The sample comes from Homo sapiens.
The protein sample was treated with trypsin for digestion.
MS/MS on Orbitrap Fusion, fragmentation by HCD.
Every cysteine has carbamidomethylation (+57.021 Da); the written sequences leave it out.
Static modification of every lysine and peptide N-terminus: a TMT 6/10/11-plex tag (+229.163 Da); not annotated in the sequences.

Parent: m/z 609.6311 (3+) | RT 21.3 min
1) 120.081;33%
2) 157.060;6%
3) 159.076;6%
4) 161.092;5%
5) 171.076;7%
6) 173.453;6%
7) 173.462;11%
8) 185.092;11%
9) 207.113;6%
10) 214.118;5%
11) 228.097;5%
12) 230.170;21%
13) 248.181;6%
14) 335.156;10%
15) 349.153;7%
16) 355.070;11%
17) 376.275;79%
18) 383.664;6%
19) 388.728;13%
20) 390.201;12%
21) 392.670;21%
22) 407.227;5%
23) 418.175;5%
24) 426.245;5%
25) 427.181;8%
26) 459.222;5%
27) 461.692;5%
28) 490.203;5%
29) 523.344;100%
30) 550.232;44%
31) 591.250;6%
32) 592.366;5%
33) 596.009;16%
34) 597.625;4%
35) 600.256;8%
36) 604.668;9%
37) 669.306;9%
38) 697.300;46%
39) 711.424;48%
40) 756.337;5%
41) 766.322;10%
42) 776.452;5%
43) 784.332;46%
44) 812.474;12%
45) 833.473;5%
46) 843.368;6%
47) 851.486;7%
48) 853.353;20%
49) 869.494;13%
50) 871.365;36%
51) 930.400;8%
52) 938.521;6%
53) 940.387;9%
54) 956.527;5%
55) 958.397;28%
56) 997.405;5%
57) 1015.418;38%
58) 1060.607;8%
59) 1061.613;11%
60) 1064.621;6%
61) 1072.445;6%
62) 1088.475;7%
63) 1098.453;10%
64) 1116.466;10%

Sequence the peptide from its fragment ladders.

For the precursor at m/z 609.6311 in charge state 3+, the neutral mass is 1825.871 Da.

Reading the y ions from the C-terminus, with water plus a proton (19.018) as the start:
y1 376.275: +357.257 = K(+229.16)
y2 523.344: +147.069 = F
y4 711.424: +188.080 = a gap (could be G + M, or S + T, in either order)
y5 812.474: +101.050 = T
y6 869.494: +57.020 = G
y7 956.527: +87.033 = S
Difference between MH+ and the last y ion: 870.35 = a gap (residues unknown)

Reading the b ions from the N-terminus, with a proton (1.007) as the start:
b1 390.201: +389.194 = C(+57.02) with the terminal +229.16
b2 550.232: +160.031 = C(+57.02)
b3 697.300: +147.068 = F
b4 784.332: +87.032 = S
b5 871.365: +87.033 = S
b6 958.397: +87.032 = S
b7 1015.418: +57.021 = G
b8 1116.466: +101.048 = T

From these steps alone: CCFSSSGT<gap 188.080>FK.

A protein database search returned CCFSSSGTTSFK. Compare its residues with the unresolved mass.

TS accounts for the 188.080 gap (calc. 188.080).
Peptide mass: 1825.874 Da (calculated).

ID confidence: very strong
Explained peaks:
- immonium F, 120.081
- GT internal, 159.076
- cleaved tag, 230.170
- y_1, 376.275
- b_1, 390.201
- y_6-H2O++, 426.245
- y_2, 523.344
- b_2, 550.232
- y_3-H2O, 592.366
- a_3, 669.306
- b_3, 697.300
- y_4, 711.424
- a_4, 756.337
- b_4-H2O, 766.322
- b_4, 784.332
- y_5, 812.474
- a_5, 843.368
- y_6-H2O, 851.486
- b_5-H2O, 853.353
- y_6, 869.494
- b_5, 871.365
- a_6, 930.400
- y_7-H2O, 938.521
- b_6-H2O, 940.387
- y_7, 956.527
- b_6, 958.397
- b_7-H2O, 997.405
- b_7, 1015.418
- a_8, 1088.475
- b_8-H2O, 1098.453
- b_8, 1116.466